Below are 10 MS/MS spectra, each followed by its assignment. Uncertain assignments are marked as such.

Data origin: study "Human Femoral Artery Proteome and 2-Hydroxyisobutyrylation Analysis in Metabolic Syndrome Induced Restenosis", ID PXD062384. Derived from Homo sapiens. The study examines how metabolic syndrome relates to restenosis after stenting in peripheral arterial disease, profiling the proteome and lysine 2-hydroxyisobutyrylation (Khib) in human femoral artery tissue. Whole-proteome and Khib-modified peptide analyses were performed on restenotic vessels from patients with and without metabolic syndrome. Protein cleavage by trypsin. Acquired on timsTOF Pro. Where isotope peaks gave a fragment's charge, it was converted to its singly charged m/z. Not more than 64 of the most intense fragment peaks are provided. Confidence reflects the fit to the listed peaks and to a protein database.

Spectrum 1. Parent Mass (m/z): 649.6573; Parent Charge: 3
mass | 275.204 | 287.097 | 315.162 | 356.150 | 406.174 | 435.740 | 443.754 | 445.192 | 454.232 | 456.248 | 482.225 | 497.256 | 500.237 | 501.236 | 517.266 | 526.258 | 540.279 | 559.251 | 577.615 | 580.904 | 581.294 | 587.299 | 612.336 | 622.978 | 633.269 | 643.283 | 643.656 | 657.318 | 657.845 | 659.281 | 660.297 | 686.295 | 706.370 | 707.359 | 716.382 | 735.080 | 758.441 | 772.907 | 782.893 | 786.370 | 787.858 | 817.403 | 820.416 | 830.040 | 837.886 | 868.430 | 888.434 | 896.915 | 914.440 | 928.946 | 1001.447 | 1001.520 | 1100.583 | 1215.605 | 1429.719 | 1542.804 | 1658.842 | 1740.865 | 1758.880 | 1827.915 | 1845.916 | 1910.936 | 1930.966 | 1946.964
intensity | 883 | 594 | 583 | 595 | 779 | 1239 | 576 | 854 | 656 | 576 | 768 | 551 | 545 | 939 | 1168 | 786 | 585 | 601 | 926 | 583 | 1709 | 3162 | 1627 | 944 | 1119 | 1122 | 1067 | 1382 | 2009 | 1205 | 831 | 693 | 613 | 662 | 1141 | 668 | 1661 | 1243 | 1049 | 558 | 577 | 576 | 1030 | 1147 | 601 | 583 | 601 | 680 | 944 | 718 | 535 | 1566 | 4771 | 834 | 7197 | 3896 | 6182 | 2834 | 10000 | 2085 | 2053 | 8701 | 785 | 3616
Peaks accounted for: 275.204 (y2), 443.754 (y7^2), 445.192 (internal TDLD), 500.237 (b5-H2O), 612.336 (internal PKEEK), 633.269 (b6), 643.656 (prec-H2O^3), 657.845 (y11^2), 706.370 (y12-H2O^2), 758.441 (y6), 820.416 (y14-H2O^2), 914.440 (y16-H2O^2), 1001.520 (y8), 1100.583 (y9), 1215.605 (y10), 1429.719 (y12), 1542.804 (y13), 1740.865 (y15-H2O), 1758.880 (y15), 1827.915 (y16-H2O), 1845.916 (y16)
Possible identities:
* TSTDLDVDVDQPKEEKK, probability 0.99
Molecular formula: C81H135N21O34
Matched intensity: 47%
Measured neutral mass: 1945.950 Da

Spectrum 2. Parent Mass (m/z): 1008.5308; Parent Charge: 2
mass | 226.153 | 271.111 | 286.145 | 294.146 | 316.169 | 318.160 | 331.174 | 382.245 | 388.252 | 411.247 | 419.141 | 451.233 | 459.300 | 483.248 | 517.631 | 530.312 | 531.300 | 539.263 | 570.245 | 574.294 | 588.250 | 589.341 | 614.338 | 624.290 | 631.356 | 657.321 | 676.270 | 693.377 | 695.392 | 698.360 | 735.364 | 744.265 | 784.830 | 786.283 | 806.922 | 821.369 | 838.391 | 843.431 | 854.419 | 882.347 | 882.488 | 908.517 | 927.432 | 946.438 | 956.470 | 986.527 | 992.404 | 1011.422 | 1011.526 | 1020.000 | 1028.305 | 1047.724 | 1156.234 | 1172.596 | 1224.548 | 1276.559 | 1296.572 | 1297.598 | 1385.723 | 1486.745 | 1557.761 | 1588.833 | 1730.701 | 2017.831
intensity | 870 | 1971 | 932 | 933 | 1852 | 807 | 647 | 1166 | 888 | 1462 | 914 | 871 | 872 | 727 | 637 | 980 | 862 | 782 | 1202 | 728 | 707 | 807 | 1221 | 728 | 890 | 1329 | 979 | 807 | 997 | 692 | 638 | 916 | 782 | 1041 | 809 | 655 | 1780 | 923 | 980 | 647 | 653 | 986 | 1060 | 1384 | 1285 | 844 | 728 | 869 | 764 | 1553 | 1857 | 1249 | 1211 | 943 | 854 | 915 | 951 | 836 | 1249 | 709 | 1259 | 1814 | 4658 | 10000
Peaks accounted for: 316.169 (b3), 388.252 (y3), 411.247 (b4-H2O), 459.300 (y4), 631.356 (b6), 735.364 (y12-NH3^2), 1172.596 (b10), 1385.723 (y11), 1486.745 (y12), 1557.761 (b13)
Possible identities:
* MAIITTHLQYQQEAIQK, probability 0.90
Molecular formula: C89H146N24O27S
Matched intensity: 14%
Measured neutral mass: 2015.047 Da

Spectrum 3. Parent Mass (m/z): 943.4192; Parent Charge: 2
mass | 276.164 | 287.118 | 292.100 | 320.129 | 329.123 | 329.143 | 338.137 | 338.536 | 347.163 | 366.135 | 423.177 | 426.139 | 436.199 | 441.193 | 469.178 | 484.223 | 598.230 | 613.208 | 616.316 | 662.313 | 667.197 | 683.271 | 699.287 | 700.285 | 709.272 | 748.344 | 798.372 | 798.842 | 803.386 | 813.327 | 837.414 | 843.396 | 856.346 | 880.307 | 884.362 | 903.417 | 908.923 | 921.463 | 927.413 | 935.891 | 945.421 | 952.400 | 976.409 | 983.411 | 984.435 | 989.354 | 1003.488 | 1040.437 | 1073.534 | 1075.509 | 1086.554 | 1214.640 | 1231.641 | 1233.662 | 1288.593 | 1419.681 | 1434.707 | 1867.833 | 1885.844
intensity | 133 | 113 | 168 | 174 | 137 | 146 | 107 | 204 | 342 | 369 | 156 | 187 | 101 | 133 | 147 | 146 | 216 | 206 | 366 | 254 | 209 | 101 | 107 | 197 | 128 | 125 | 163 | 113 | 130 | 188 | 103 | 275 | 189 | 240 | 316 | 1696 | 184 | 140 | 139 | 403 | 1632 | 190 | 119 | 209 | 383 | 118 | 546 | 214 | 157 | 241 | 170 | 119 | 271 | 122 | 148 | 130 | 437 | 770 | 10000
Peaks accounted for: 276.164 (y2), 441.193 (a4), 469.178 (b4), 598.230 (b5), 662.313 (y6), 699.287 (b6), 813.327 (b7), 843.396 (y16^2), 884.362 (b8), 903.417 (y9), 983.411 (b9), 1040.437 (b10), 1073.534 (y11), 1288.593 (y13), 1885.844 (prec)
Possible identities:
* AEHMETNAVGPSPSSDTR, probability 0.99
Molecular formula: C75H120N24O31S
Matched intensity: 57%
Measured neutral mass: 1884.824 Da

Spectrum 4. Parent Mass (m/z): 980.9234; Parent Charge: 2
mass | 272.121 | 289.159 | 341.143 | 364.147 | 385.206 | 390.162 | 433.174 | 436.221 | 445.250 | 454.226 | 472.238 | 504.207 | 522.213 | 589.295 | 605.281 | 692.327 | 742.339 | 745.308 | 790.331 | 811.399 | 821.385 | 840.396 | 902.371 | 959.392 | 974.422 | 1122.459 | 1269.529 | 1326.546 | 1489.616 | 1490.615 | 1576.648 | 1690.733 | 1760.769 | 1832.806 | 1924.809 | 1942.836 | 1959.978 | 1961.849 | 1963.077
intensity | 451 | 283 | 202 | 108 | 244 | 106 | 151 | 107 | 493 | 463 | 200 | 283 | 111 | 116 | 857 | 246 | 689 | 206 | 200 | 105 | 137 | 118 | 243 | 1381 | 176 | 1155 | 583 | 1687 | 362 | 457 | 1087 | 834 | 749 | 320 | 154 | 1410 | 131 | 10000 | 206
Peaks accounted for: 272.121 (b3), 289.159 (y3), 385.206 (b4), 445.250 (y5), 454.226 (b5-H2O), 472.238 (b5), 605.281 (y6), 692.327 (b7), 742.339 (y7), 745.308 (y13^2), 821.385 (b8-H2O), 902.371 (y8), 959.392 (y9), 1122.459 (y10), 1269.529 (y11), 1326.546 (y12), 1489.616 (y13), 1490.615 (y13 isotope), 1576.648 (y14), 1760.769 (y16)
Possible identities:
* EAALSYGFYGC(+57.02)HC(+57.02)GVGGR, probability 0.99
Molecular formula: C84H121N25O26S2
Matched intensity: 45%
Measured neutral mass: 1959.832 Da

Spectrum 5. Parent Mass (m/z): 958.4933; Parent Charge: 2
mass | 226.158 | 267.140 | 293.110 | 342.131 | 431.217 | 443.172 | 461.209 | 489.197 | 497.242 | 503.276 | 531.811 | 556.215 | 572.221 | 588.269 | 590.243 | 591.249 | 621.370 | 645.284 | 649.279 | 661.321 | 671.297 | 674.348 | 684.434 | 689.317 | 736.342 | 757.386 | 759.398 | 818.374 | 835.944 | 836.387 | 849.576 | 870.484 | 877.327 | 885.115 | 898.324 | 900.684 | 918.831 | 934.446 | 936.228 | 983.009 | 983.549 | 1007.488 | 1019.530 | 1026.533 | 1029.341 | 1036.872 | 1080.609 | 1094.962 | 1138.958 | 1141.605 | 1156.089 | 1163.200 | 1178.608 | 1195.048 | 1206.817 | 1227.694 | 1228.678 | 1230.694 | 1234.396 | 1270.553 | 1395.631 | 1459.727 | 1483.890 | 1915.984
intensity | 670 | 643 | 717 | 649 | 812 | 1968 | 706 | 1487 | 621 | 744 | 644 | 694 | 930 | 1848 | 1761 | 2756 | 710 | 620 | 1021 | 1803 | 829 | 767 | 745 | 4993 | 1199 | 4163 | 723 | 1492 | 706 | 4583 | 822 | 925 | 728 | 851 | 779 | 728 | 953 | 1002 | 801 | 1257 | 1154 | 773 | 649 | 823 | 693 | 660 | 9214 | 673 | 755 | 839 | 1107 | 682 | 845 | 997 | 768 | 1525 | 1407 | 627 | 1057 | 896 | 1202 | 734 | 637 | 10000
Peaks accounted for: 342.131 (internal PED), 443.172 (b4), 489.197 (internal PEDF), 531.811 (y9-H2O^2), 588.269 (internal PEDFV), 590.243 (b5), 661.321 (a6), 671.297 (b6-H2O), 689.317 (b6), 757.386 (y6), 818.374 (b7-H2O), 836.387 (b7), 870.484 (y7), 983.549 (y8), 1080.609 (y9), 1141.605 (b10-H2O), 1227.694 (y10), 1915.984 (prec)
Possible identities:
* TPEDFVFPLLPNEELR, probability 0.90
Molecular formula: C89H134N20O27
Matched intensity: 56%
Measured neutral mass: 1914.972 Da

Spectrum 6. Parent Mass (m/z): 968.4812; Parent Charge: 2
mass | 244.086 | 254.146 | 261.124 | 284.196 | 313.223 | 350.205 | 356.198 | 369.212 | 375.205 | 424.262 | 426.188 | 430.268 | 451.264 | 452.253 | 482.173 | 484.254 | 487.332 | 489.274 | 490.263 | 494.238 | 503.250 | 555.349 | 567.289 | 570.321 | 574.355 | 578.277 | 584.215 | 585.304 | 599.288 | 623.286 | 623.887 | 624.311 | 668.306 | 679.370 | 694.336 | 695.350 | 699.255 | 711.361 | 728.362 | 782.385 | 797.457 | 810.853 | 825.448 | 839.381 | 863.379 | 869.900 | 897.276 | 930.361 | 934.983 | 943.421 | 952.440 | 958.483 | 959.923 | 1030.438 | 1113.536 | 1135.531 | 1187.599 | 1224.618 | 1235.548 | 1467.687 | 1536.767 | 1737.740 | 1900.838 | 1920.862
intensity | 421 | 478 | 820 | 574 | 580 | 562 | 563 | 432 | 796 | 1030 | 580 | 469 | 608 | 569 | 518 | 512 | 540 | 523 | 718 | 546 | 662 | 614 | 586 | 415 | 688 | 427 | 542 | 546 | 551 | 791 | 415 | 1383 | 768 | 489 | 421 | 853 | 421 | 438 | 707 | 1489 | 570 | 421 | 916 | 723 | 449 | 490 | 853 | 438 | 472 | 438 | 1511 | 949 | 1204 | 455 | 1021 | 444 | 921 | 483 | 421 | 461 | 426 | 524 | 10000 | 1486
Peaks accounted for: 356.198 (b4), 451.264 (b5-H2O), 452.253 (b5-NH3), 624.311 (y5), 782.385 (y7), 797.457 (a8), 825.448 (b8), 1224.618 (y11), 1467.687 (y13)
Possible identities:
* GQGLLDQISNQASWAYGK, probability 0.90
Molecular formula: C85H130N24O28
Matched intensity: 14%
Measured neutral mass: 1934.948 Da

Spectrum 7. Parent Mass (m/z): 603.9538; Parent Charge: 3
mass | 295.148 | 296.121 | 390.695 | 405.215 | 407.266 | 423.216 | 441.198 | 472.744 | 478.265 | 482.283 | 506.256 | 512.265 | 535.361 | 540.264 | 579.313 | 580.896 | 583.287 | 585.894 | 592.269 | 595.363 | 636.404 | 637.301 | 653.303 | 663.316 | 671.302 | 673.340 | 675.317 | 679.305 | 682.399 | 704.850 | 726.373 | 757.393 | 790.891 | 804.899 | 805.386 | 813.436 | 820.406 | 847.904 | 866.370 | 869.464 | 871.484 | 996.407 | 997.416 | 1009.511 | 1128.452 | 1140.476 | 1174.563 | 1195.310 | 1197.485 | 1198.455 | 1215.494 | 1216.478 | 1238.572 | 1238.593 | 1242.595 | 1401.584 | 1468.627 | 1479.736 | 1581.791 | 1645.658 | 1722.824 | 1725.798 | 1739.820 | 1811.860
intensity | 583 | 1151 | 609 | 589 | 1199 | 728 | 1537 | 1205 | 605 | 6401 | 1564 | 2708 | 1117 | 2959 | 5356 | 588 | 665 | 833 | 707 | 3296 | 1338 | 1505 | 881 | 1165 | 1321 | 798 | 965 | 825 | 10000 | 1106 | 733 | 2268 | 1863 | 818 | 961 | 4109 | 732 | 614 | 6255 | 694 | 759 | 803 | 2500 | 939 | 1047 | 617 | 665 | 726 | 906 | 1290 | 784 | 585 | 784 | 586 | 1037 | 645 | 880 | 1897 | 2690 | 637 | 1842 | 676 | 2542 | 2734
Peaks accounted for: 295.148 (y2-NH3), 472.744 (y8^2), 478.265 (a4), 482.283 (y4), 506.256 (b4), 595.363 (y5), 637.301 (b5), 682.399 (y6), 813.436 (y7), 866.370 (b7), 997.416 (b8), 1128.452 (b9), 1197.485 (b10-H2O), 1198.455 (b10-NH3), 1215.494 (b10)
Possible identities:
* KYDVMNDMMSLGIHR, probability 0.99
Molecular formula: C76H124N22O23S3
Matched intensity: 41%
Measured neutral mass: 1808.840 Da

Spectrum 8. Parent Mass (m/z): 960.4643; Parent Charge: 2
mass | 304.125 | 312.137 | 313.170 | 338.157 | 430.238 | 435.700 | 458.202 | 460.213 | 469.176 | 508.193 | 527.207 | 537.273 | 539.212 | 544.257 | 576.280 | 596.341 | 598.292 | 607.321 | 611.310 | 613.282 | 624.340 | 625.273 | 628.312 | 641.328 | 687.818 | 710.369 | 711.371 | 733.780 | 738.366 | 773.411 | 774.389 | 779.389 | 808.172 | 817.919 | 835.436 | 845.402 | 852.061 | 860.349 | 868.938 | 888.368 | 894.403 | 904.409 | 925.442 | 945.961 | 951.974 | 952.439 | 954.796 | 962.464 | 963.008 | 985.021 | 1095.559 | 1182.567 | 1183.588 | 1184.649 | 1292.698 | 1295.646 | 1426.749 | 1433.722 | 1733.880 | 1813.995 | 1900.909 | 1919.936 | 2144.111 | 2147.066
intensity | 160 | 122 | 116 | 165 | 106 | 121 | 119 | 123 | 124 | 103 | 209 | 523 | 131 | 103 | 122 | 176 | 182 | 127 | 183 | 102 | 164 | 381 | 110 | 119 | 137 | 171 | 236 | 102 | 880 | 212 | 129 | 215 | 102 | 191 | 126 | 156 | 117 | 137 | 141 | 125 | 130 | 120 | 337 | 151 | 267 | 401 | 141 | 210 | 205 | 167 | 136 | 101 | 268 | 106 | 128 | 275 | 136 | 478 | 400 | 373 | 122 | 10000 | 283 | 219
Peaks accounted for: 537.273 (y5), 576.280 (b12-H2O^2), 625.273 (b6), 710.369 (a7), 738.366 (b7), 773.411 (y15^2), 925.442 (y9), 1095.559 (y11), 1182.567 (y12), 1295.646 (y13), 1733.880 (y17), 1919.936 (prec)
Possible identities:
* ADGMLHISGLSSVDAGAYR, probability 0.90
Molecular formula: C81H130N24O28S
Matched intensity: 61%
Measured neutral mass: 1918.914 Da

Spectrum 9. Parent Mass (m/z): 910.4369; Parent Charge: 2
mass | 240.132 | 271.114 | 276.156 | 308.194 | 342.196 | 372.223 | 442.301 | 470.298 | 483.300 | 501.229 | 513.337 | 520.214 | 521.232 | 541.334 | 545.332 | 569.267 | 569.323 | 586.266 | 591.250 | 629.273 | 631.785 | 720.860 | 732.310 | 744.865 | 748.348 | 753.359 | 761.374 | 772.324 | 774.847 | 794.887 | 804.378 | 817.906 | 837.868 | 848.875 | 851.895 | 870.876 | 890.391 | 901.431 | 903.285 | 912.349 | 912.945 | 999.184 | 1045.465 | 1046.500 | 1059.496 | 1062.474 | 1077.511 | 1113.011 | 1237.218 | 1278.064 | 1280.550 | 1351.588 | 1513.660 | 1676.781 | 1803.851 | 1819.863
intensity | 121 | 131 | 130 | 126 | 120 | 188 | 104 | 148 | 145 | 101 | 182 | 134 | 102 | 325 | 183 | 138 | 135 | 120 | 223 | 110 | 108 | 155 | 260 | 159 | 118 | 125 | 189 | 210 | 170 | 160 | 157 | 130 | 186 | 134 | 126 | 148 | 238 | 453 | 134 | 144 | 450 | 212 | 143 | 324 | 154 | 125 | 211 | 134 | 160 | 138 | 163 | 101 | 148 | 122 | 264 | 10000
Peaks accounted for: 276.156 (y2), 442.301 (a4), 470.298 (b4), 501.229 (y9-H2O^2), 513.337 (a5), 541.334 (b5), 591.250 (y5), 761.374 (y7), 837.868 (y15-NH3^2), 901.431 (prec-H2O^2), 1059.496 (b9), 1819.863 (prec)
Possible identities:
* KLEVAMEEEGLADEEK, probability 0.90
Molecular formula: C76H126N18O31S
Matched intensity: 63%
Measured neutral mass: 1818.859 Da

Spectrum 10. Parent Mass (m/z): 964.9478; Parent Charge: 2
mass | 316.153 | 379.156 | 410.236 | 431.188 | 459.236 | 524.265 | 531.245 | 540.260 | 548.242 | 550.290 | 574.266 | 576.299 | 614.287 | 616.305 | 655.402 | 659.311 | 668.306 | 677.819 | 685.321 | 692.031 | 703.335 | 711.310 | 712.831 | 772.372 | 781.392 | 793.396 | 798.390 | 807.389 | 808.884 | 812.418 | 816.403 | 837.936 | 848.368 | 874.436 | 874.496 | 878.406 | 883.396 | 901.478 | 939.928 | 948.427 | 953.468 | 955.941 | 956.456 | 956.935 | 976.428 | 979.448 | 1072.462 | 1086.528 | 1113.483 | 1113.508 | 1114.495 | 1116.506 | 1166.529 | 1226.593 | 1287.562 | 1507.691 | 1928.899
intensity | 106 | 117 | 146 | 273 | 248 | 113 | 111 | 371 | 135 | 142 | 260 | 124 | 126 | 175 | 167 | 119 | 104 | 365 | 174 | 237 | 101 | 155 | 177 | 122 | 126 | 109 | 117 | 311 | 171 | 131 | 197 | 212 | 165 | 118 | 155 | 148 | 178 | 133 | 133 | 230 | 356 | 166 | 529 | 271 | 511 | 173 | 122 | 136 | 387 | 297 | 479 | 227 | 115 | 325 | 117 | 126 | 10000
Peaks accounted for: 574.266 (y4), 798.390 (y6-H2O), 807.389 (b7-NH3), 816.403 (y6), 953.468 (b8), 955.941 (prec-H2O^2), 956.456 (prec-NH3^2), 976.428 (y7), 1113.508 (b9), 1928.899 (prec)
Possible identities:
* (-17.03)-QFLLPQNEC(+57.02)ELHDFR, probability 0.60
* none of these, probability 0.40
Measured neutral mass: 1927.881 Da